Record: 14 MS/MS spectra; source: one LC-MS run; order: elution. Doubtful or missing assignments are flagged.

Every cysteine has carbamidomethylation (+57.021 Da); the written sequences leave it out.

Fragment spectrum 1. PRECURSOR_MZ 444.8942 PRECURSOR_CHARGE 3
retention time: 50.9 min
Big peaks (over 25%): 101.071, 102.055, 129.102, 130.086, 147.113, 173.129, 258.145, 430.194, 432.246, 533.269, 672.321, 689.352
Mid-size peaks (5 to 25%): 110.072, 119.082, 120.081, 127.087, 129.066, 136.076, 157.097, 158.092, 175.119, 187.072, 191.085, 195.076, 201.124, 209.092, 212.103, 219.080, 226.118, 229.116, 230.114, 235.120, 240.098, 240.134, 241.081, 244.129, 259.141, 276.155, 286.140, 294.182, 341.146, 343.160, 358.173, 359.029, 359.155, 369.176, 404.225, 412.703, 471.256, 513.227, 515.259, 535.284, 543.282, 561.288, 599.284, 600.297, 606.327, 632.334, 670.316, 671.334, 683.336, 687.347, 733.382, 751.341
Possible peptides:
1. KNDIETVEQTR | fairly high
PTMs: none
Molecular formula: C54H93N17O22
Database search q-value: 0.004
Measured neutral mass: 1331.661 Da
Stretches of unproven order: K1-D3, Q9-T10
What each peak is: 175.119 = y1+ +R, 404.225 = y3+ +QT, 533.269 = y4+ +E, 632.334 = y5+ +V, 733.382 = y6+ +T, 358.173 = b3+ +KND, 471.256 = b4+ +I, 600.297 = b5+ +E, 158.092 = y1-NH3+, 259.141 = y2-NH3+, 515.259 = y4-H2O+, 226.118 = b2-NH3+, 341.146 = b3-NH3+, 683.336 = b6-H2O+, 343.160 = int(NDI), 101.071 = imm Q, 102.055 = imm E
Probably mixed in: DKDALTQEGVEK (3+), giving 147.113 = y1+, 244.129 = b2+, 276.155 = y2+, 359.155 = b3+, 430.194 = b4+, 432.246 = y4+, 561.288 = y5+

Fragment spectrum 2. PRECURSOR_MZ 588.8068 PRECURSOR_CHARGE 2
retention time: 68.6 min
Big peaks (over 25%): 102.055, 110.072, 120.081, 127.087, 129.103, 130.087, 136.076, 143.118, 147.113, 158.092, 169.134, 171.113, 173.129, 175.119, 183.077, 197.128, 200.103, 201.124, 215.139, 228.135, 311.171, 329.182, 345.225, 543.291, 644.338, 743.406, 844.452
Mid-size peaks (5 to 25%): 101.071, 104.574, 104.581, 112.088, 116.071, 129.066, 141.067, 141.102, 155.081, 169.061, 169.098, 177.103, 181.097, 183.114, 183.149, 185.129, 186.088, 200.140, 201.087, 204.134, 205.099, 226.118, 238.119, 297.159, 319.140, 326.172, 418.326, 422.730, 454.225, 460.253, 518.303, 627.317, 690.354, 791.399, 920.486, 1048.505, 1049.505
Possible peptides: no confident match
Measured neutral mass: 1175.599 Da

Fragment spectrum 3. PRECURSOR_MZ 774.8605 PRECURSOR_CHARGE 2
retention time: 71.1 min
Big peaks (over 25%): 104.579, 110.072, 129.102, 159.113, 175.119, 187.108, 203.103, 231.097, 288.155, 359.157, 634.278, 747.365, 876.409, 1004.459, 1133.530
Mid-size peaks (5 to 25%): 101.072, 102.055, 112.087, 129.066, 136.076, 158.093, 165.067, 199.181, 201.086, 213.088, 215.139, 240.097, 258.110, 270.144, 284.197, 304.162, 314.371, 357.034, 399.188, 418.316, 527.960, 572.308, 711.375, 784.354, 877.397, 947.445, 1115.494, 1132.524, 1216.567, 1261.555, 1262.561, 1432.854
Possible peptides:
1. VTSQGENYWAHTR | very low
Measured neutral mass: 1547.706 Da
What each peak is: 175.119 = y1+ +R, 947.445 = y7+, 1133.530 = y9+ +GE, 1261.555 = y10+ +Q, 288.155 = b3+ +VTS, 158.093 = y1-NH3+, 1115.494 = y9-H2O+, 270.144 = b3-H2O+, 399.188 = b4-NH3+, 101.072 = imm Q, 102.055 = imm E, 110.072 = imm H, 112.087 = imm R-NH3, 136.076 = imm Y, 1262.561 = y10+ isotope

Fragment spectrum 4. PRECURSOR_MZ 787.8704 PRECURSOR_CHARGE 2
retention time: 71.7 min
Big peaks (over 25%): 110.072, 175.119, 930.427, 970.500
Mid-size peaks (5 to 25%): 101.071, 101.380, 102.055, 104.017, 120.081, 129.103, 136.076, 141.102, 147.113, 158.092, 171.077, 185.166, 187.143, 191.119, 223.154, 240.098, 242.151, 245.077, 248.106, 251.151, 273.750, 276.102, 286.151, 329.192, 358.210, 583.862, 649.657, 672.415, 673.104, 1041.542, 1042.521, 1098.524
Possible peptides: unknown
Measured neutral mass: 1573.726 Da

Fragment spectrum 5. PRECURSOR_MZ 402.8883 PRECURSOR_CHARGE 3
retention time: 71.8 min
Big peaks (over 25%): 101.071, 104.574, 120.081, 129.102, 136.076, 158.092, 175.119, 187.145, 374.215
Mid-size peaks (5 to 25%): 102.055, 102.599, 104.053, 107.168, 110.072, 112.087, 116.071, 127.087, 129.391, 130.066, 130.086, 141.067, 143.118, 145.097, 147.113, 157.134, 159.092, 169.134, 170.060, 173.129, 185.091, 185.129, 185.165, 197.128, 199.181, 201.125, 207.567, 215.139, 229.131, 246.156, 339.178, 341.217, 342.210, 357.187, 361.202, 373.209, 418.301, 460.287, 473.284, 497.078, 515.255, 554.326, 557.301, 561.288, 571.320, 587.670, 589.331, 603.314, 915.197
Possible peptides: no reliable match
Measured neutral mass: 1205.643 Da

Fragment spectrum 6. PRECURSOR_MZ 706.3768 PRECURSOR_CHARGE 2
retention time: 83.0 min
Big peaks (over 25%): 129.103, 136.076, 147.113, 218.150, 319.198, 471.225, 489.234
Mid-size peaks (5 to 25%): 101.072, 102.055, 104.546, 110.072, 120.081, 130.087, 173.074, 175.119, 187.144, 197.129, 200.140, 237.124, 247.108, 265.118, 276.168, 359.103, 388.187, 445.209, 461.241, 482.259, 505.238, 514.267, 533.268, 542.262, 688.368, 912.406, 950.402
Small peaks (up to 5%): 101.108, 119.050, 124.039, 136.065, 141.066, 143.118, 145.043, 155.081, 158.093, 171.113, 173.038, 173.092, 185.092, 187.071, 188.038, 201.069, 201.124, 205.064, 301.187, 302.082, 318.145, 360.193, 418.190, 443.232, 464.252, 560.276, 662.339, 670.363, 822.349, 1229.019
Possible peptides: no reliable match
Measured neutral mass: 1410.739 Da

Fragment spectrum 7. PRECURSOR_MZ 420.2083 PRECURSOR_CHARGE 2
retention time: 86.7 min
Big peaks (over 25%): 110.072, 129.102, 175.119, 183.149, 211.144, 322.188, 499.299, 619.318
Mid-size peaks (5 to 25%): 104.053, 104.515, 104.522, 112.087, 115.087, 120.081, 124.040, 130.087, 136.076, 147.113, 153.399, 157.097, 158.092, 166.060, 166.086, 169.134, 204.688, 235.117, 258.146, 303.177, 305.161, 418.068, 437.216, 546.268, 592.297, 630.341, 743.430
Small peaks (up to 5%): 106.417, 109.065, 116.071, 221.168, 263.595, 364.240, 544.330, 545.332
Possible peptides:
1. GVM[Oxidation]VDFR | low
Measured neutral mass: 838.402 Da
What each peak is: 175.119 = y1+ +R, 322.188 = y2+ +F, 437.216 = y3+ +D, 157.097 = b2+ +GV, 158.092 = y1-NH3+, 305.161 = y2-NH3+, 619.318 = y5-CH4SO+, 129.102 = a2+, 104.053 = imm M, 112.087 = imm R-NH3, 120.081 = imm F

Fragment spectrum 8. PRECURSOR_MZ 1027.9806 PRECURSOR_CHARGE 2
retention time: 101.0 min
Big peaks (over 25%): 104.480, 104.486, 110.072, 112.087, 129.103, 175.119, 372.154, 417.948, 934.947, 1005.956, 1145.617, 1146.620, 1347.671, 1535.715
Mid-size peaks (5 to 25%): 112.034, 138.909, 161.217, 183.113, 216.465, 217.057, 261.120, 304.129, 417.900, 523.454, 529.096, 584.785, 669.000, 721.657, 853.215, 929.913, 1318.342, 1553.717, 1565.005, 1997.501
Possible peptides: unidentified
Measured neutral mass: 2053.947 Da

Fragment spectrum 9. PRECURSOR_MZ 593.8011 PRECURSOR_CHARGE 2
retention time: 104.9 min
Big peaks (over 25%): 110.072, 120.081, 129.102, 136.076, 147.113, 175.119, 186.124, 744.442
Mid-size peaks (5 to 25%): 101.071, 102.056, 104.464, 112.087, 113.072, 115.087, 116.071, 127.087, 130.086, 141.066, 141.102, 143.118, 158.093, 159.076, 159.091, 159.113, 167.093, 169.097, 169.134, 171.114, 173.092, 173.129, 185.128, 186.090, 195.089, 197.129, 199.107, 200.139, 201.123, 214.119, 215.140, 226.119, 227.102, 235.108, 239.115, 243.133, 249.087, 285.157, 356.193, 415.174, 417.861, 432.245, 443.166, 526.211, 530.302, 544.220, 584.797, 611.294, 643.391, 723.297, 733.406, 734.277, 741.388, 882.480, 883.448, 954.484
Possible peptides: no reliable match
Measured neutral mass: 1185.588 Da

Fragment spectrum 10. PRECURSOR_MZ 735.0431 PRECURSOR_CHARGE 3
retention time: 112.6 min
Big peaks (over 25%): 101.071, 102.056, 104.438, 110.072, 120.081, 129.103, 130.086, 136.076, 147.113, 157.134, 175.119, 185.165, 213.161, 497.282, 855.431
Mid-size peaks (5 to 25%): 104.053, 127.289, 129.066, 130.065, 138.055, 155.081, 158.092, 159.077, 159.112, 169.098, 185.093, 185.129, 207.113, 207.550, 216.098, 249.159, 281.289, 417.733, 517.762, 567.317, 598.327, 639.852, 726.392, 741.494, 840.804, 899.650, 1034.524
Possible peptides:
1. LGHPSGALSVDSQVEQTPAGPR | fairly high
PTMs: none
Molecular formula: C93H151N29O33
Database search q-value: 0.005
Measured neutral mass: 2202.107 Da
Stretches of unproven order: L1-D11, S12-V14, P18-P21
What each peak is: 175.119 = y1+ +R, 497.282 = y5+, 598.327 = y6+ +T, 726.392 = y7+ +Q, 855.431 = y8+ +E, 1034.524 = b11+, 517.762 = b11++, 158.092 = y1-NH3+, 216.098 = int(SGA), 101.071 = imm Q, 102.056 = imm E, 110.072 = imm H

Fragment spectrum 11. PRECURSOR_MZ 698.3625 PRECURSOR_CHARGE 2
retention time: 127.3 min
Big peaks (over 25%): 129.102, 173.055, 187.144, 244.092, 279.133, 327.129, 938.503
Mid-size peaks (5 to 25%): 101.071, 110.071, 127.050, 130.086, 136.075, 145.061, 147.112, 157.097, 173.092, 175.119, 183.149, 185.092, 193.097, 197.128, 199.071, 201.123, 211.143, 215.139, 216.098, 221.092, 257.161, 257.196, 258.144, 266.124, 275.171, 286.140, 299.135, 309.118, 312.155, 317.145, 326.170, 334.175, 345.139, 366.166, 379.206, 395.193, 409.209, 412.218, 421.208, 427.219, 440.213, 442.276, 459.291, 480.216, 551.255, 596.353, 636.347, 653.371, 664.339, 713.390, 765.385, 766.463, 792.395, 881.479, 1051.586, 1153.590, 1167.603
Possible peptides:
1. IESSTIENIAYR | medium
Measured neutral mass: 1394.710 Da
What each peak is: 175.119 = y1+ +R, 636.347 = y5+, 765.385 = y6+ +E, 1153.590 = y10+, 312.155 = b3-H2O+, 215.139 = a2+, 136.075 = imm Y

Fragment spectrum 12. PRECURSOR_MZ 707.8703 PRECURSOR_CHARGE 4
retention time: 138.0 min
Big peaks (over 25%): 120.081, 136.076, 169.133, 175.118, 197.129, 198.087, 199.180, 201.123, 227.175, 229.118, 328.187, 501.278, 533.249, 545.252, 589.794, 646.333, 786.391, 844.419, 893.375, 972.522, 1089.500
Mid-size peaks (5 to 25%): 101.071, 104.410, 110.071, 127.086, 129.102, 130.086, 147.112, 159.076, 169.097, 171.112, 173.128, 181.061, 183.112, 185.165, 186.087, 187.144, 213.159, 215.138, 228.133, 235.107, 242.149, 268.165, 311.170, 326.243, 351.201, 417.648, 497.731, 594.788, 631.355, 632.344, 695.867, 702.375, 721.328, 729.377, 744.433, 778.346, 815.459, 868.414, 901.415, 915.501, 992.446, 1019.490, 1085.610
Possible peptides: none found
Measured neutral mass: 2827.452 Da

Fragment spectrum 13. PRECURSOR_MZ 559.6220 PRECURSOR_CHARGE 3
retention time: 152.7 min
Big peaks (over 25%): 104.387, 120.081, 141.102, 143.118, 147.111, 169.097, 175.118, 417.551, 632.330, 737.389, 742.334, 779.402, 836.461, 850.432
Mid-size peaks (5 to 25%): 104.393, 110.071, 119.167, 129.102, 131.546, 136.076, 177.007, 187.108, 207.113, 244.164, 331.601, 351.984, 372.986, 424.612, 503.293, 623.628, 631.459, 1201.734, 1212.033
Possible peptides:
1. EMRPNNVVSFLSQR | fairly high
PTMs: none
Molecular formula: C71H117N23O22S
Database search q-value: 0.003
Measured neutral mass: 1675.844 Da
Stretches of unproven order: E1-N6, S9-F10, L11-Q13
What each peak is: 175.118 = y1+ +R, 503.293 = y4+ +LSQ, 737.389 = y6+ +SF, 836.461 = y7+ +V, 742.334 = b6+, 120.081 = imm F

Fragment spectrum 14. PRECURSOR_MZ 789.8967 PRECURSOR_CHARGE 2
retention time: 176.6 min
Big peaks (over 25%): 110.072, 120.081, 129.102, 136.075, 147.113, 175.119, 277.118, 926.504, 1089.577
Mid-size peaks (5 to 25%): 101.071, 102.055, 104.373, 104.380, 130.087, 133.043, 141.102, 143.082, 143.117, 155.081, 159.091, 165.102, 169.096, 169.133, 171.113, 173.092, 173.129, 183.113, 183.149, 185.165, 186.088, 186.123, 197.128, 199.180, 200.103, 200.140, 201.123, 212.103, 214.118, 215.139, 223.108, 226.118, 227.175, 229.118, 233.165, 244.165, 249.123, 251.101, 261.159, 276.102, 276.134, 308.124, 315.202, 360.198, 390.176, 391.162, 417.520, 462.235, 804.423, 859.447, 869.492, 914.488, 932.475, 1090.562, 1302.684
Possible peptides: unknown
Measured neutral mass: 1577.779 Da

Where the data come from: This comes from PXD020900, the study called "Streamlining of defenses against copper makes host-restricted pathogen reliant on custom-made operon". Biological source: Bordetella bronchiseptica. The sample: material: cells; medium: Stainer-Scholte medium. The digest was prepared with trypsin. Data acquired on Q Exactive.